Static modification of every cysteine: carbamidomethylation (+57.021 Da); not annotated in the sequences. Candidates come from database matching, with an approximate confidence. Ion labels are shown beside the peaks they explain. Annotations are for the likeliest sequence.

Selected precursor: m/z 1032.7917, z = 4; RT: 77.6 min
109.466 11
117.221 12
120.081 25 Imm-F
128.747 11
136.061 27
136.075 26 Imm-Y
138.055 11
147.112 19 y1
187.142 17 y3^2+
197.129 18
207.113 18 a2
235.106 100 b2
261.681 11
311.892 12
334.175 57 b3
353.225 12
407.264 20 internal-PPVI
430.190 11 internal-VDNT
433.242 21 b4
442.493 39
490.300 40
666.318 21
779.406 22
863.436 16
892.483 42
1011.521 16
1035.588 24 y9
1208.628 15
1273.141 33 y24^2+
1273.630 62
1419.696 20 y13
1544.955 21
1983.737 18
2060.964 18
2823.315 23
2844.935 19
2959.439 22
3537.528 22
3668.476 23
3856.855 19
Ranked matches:
#1 YAVVVDNTPPVITLTPPTGQNALIFSPDGDGNKDTFLIK (prob. 60%)
#2 none of these (prob. 40%)

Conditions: Recorded for this sample: material: cell pellet. Protease used: trypsin. Instrument for these spectra: Q Exactive.